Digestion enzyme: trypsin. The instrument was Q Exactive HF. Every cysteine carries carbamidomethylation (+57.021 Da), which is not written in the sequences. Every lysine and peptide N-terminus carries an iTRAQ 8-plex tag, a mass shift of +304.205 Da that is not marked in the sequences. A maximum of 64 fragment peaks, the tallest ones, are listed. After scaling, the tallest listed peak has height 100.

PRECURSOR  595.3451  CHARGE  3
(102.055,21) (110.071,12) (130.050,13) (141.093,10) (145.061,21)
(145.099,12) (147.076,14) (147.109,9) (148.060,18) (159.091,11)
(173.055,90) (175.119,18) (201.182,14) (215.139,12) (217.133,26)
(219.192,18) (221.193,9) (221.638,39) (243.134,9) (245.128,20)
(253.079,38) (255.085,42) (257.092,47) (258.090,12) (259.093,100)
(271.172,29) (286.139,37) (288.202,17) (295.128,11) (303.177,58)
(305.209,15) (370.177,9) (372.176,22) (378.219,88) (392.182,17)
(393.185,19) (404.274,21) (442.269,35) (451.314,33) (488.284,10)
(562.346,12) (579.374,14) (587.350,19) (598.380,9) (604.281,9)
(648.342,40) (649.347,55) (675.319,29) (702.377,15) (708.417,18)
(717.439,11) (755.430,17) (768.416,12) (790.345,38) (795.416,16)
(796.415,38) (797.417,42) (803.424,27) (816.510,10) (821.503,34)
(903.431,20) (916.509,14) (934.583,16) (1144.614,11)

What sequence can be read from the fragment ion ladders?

The 3+ precursor ion, m/z 595.3451, has neutral mass 1783.013 Da.

y series, C-terminal residue first, counted from water plus a proton (19.018):
y1 175.119: +156.101 = R
y2 288.202: +113.083 = L/I
y4 488.284: +200.082 = possibly A + E
y5 587.350: +99.066 = V
y6 702.377: +115.027 = D
y7 803.424: +101.047 = T
y8 916.509: +113.085 = L/I
y10 1144.614: +228.105 = possibly D + L/I, or E + V, or M + P, or N + N
Step from the final y ion to the whole peptide (MH+): 639.41 = residues not identified by this step

b ions read from the N-terminal end; the starting point is a proton (1.007):
b1 442.269: +441.262 = H with the terminal +304.21
b? 755.430: +313.161 = residues not identified by this step

Across the two ladders, b 442.269 to the complement of y 1144.614: 198.15 = perhaps V + V
Across the two ladders, b 755.430 to the complement of y 1144.614: 115.02 = D
Across the two ladders, b 755.430 to the complement of y 916.509: 113.09 = L/I

Together the steps give H[198.15]DLLTDV[200.082]LR, with each open stretch written as its mass. Any L could be I.

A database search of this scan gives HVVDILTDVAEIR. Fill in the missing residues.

198.15 = VV (calculated 198.137)
200.082 = AE (calculated 200.080)
The peptide's calculated mass is 1783.015 Da.

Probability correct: 99%
What each peak is: 378.219 [b4++], 221.638 [b1++], 286.139 [int DVA], 442.269 [b1+], 271.172 [b2++], 803.424 [y7+], 102.055 [imm(E)], 587.350 [y5+], 175.119 [y1+], 755.430 [b4+], 288.202 [y2+], 702.377 [y6+], 305.209 [whole tag], 916.509 [y8+], 110.071 [imm(H)], 1144.614 [y10+], 488.284 [y4+]